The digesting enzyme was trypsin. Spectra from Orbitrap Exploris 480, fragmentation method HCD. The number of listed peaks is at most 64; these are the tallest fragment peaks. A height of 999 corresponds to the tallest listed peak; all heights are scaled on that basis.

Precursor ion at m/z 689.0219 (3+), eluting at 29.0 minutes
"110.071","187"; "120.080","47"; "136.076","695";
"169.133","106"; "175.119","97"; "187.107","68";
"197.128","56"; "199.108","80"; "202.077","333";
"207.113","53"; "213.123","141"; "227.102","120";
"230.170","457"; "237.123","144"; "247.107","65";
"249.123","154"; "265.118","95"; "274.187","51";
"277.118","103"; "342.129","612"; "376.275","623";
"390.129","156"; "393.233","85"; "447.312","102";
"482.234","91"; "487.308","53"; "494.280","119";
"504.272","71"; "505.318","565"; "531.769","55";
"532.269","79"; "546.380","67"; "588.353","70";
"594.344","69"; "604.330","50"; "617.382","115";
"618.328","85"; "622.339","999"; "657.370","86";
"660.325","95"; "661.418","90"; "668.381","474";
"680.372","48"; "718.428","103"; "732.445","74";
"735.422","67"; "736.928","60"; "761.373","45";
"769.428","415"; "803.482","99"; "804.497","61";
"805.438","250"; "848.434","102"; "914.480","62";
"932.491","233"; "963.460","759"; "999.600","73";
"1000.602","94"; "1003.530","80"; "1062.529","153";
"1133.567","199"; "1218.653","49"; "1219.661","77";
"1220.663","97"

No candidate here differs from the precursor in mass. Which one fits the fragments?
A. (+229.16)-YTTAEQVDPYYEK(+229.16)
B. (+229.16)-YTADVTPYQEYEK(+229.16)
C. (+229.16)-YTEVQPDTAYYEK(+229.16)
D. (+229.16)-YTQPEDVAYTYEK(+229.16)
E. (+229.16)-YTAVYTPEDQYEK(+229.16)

Option D.

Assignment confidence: 0.99
What each peak is:
136.076,Imm-Y
199.108,int PE-CO
227.102,int PE
230.170,whole tag
237.123,int YT-CO
247.107,int YT-H2O
265.118,int YT
342.129,int PED
376.275,y1+
393.233,b1+
487.308,y2-H2O+
494.280,b2+
505.318,y2+
594.344,a3+
604.330,b3-H2O+
622.339,b3+
668.381,y3+
769.428,y4+
848.434,b5+
914.480,y5-H2O+
932.491,y5+
963.460,b6+
1003.530,y6+
1062.529,b7+
1133.567,b8+